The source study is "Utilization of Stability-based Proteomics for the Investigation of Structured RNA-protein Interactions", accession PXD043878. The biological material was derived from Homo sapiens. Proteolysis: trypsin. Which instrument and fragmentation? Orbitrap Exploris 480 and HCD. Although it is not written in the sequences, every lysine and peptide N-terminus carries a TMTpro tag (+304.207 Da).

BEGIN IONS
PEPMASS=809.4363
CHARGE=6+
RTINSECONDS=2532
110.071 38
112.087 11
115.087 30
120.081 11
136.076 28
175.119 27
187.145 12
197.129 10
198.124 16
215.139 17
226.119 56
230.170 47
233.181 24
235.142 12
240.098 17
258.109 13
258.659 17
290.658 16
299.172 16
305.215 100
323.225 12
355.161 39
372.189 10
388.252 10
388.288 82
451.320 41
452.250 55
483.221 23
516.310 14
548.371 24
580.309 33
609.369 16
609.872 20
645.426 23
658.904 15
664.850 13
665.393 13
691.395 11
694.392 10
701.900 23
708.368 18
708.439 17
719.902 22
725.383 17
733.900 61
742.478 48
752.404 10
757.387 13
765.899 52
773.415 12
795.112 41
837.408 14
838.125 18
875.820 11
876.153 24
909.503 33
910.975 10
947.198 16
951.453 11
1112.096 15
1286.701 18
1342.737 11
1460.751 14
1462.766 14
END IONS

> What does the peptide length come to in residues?
Residue count: 33.

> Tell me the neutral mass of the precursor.
4850.574 Da = 6 × (m/z − 1.00728).

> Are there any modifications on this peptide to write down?
The answer is yes: oxidation on M1 and oxidation on M6.

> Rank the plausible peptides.
M[Oxidation]QQENM[Oxidation]KPQEQLTLEPYERDHAVVVGVYRPPPK
Conf.: 99%

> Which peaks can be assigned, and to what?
{"tag ion": 305.215, "b1": 452.250, "b7++": 765.899, "y4": 742.478, "y18+++": 795.112, "y1": 451.320, "internal PQE": 355.161, "H immonium": 110.071, "y21+++": 909.503, "b2": 580.309, "Y immonium": 136.076, "y2": 548.371, "y20+++ 13C": 876.153, "y3": 645.426, "internal PQEQ": 483.221, "y8++ 13C": 609.872, "b3": 708.368, "y19+++": 838.125, "y10++": 708.439, "y22+++": 947.198, "y8++": 609.369, "y9++": 658.904, "b2-CH4SO": 516.310, "b4": 837.408, "b7-NH3++": 757.387, "y15+++": 665.393, "b4-CH4SO": 773.415, "b5": 951.453, "y20+++": 875.820, "R-NH3 immonium": 112.087, "internal NM[Oxidation]K": 694.392}

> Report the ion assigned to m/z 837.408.
It is b4 at m/z 837.408: the first 4 residues (MQQE), charge 1+.